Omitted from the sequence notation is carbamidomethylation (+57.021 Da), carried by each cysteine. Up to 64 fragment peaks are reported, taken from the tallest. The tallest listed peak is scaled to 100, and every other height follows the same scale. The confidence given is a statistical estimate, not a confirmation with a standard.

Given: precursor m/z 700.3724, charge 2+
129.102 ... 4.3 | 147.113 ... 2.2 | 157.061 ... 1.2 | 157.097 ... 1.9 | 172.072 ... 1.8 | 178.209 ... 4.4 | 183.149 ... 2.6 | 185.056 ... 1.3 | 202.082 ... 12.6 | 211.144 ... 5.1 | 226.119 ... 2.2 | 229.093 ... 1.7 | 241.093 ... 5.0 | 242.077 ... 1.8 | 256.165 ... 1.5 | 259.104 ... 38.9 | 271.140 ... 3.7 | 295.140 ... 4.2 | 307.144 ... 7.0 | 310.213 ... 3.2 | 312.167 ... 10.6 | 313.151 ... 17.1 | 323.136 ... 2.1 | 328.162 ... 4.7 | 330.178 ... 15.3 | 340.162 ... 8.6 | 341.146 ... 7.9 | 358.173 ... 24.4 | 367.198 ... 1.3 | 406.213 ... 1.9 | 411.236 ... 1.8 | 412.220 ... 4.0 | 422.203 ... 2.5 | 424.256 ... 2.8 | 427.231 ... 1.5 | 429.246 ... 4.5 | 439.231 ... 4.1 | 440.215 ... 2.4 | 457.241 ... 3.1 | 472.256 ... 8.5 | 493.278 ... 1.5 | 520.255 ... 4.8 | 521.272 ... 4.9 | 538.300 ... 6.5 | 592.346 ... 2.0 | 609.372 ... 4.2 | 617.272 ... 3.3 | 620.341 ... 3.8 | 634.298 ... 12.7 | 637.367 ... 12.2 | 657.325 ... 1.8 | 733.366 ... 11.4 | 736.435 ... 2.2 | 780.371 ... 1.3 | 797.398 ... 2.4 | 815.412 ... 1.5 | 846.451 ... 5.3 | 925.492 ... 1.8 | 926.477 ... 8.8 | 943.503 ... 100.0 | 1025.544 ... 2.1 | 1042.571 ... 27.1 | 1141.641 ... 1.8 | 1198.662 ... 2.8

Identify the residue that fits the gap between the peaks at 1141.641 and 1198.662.
Between the peaks lies a gap of 57.021, matching glycine (G), for which the residue mass is 57.021.

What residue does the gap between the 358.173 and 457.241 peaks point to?
gap=99.068; residue=valine (V); residue mass=99.068

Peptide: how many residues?
Its length is 13 residues.

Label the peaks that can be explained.
129.102 is y1-18; 147.113 is y1; 157.097 is internal GV; 172.072 is internal NG; 183.149 is internal PL-28; 185.056 is b2-17; 202.082 is b2; 211.144 is internal PL; 229.093 is internal NN; 241.093 is b3-18; 242.077 is b3-17; 256.165 is internal GVV; 259.104 is b3; 271.140 is internal NGV; 307.144 is y2; 310.213 is internal VPL; 328.162 is internal VNN; 330.178 is a4; 340.162 is b4-18; 341.146 is b4-17; 358.173 is b4; 406.213 is y3; 424.256 is internal PLVN; 427.231 is internal VNNV; 429.246 is a5; 439.231 is b5-18; 440.215 is b5-17; 457.241 is b5; 472.256 is y8^2; 520.255 is y4; 538.300 is internal PLVNN; 617.272 is y5-17; 634.298 is y5; 637.367 is internal PLVNNV; 733.366 is y6; 846.451 is y7; 926.477 is y8-17; 943.503 is y8; 1025.544 is y9-17; 1042.571 is y9; 1141.641 is y10; 1198.662 is y11

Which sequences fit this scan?
SNGVVPLVNNVCK
ID confidence: very high

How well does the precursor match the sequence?
The m/z calculates to 700.3717, so the error is +0.9 ppm.

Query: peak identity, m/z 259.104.
m/z 259.104 is labelled b3, which refers to the first 3 residues (SNG), charge 1+.

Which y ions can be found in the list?
y1, y2, y3, y4, y5, y6, y7, y8, y9, y10 and y11.

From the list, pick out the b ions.
b2, b3, b4 and b5.